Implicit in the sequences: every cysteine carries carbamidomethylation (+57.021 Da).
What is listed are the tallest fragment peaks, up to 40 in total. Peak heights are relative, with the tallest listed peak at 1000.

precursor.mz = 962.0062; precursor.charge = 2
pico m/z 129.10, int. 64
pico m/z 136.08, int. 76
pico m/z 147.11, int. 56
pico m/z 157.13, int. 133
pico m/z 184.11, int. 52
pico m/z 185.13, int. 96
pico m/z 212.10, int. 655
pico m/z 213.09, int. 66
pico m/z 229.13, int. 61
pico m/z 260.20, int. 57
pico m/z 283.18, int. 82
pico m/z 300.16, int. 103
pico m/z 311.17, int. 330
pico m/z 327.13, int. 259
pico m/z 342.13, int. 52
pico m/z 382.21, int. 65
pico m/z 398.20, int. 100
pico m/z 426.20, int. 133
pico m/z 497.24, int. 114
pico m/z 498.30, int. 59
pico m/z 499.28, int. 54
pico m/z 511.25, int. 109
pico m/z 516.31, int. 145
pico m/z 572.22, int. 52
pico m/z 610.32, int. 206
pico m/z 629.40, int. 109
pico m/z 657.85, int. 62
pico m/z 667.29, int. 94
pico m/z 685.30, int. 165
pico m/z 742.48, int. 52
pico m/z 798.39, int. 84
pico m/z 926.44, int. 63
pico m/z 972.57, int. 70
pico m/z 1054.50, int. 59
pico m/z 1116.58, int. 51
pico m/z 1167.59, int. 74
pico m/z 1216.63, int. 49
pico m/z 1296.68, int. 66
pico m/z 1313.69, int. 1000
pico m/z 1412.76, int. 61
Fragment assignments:
- 147.11: y1 +K
- 260.20: y2 +I
- 516.31: y4 +QQ
- 629.40: y5 +I
- 742.48: y6 +L
- 972.57: y8 +ET
- 1216.63: y10 +ED
- 1313.69: y11 +P
- 1412.76: y12 +V
- 185.13: b2 +AI
- 300.16: b3 +D
- 511.25: b5 +PN
- 610.32: b6 +V
- 129.10: y1-H2O
- 498.30: y4-H2O
- 499.28: y4-NH3
- 157.13: a2
- 184.11: PN-CO internal
- 212.10: PN internal
- 213.09: DP internal
- 311.17: PNV internal
- 327.13: DPN internal
- 342.13: PED internal
- 426.20: DPNV internal
- 572.22: PEDET internal
- 685.30: PEDETL internal
Matches:
1. AIDPNVPEDETLIQQIK [very high]
Modified residues: none
Elemental formula: C84H139N21O30
Monoisotopic mass: 1921.9997 Da
Precursor error: -0.9 ppm
Share of listed intensity explained: 80%
Organism: Homo sapiens
Precursor neutral mass: 1921.998 Da
Order not shown by the fragments: A1-I2, P4-N5, E8-D9, E10-T11

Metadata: Organism of origin: Homo sapiens. Sample conditions: clinical group: histologically normal; time: fetal; material: gut; extract: basic reversed-phase peptide fractionation; method: basic reversed-phase fractionation, LTQ Orbitrap Elite; fraction: 13. For these spectra the fragmentation method was HCD.